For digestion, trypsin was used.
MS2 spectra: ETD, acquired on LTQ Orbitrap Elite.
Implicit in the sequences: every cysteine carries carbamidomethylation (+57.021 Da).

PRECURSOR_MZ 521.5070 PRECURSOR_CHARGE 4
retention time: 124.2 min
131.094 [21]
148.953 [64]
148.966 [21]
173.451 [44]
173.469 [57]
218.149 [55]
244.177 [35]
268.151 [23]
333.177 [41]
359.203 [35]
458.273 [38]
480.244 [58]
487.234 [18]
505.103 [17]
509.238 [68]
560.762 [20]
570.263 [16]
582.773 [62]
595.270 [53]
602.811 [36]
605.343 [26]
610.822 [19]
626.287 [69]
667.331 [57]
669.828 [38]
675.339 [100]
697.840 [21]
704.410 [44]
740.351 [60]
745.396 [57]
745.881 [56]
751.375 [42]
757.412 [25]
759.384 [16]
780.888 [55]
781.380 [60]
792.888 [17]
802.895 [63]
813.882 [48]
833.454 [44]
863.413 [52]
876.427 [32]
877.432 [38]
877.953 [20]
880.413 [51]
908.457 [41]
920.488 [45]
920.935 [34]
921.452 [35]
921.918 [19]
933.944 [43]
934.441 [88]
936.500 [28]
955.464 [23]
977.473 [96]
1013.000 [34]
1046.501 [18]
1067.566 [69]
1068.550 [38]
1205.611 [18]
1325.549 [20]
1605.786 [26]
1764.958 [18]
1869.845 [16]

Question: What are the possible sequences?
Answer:
* LSDFDREHFSEVFVDLK [secure]

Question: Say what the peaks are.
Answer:
- z1, 131.094
- c2, 218.149
- z2, 244.177
- c3, 333.177
- z3, 359.203
- z4, 458.273
- c4, 480.244
- c8²⁺, 509.238
- c9²⁺, 582.773
- c5, 595.270
- z10²⁺, 602.811
- z5, 605.343
- c10²⁺, 626.287
- z11²⁺, 667.331
- z6, 704.410
- c12²⁺, 740.351
- c6, 751.375
- z13²⁺, 802.895
- c13²⁺, 813.882
- z7, 833.454
- c14²⁺, 863.413
- z14²⁺, 876.427
- c7, 880.413
- z8, 920.488
- c15²⁺, 920.935
- z15²⁺, 933.944
- z15²⁺+i, 934.441
- y8, 936.500
- c16²⁺, 977.473
- z9, 1067.566
- z13+H, 1605.786

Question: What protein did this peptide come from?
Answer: 5'-3' exoribonuclease 1 (Xrn1, P97789), residues 343 to 359.

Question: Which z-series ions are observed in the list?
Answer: z1, z2, z3, z4, z5, z6, z7, z8, z9, z10, z11, z13, z14 and z15.

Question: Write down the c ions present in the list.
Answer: c2, c3, c4, c5, c6, c7, c8, c9, c10, c12, c13, c14, c15 and c16.